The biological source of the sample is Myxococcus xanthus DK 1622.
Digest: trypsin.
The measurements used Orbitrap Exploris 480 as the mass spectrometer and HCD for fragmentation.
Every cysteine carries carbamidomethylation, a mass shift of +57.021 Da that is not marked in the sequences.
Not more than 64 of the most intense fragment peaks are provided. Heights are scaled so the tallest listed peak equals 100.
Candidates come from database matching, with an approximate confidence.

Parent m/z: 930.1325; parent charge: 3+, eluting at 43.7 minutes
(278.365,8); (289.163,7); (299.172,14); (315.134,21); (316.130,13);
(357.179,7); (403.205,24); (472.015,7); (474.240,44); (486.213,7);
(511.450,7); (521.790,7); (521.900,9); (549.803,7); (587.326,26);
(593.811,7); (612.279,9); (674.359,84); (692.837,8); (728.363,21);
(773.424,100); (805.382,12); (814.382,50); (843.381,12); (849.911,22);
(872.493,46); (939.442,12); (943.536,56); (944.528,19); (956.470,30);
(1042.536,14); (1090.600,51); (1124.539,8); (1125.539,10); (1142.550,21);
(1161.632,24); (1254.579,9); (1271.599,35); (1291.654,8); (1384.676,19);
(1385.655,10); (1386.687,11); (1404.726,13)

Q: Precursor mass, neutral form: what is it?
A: First m/z − 1.00728, then × 3: 2787.376 Da.

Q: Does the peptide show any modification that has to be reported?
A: No reportable modification.

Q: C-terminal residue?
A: Arginine, R.

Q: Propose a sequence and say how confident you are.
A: QGISAGDVDLWEINEAFAVVSIANNR
P(correct): 0.99

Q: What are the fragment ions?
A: y2 at 289.163; y3 at 403.205; y4 at 474.240; y5 at 587.326; y6 at 674.359; y7 at 773.424; y8 at 872.493; y9 at 943.536; y10 at 1090.600; y11 at 1161.632; y13 at 1404.726; b3 at 299.172; b8 at 728.363; b9 at 843.381; b10 at 956.470; b11 at 1142.550; b12 at 1271.599; b13 at 1384.676; b10-NH3 at 939.442; b11-H2O at 1124.539; b12-NH3 at 1254.579; WE internal at 316.130; EIN internal at 357.179; b11-H2O+i at 1125.539

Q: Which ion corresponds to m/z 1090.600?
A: The ion y10 accounts for m/z 1090.600: the last 10 residues (FAVVSIANNR), charge 1+.

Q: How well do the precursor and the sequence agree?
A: By calculation the m/z is 930.1349, which means an error of -2.5 ppm.

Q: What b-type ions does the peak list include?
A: b3, b8, b9, b10, b11, b12 and b13.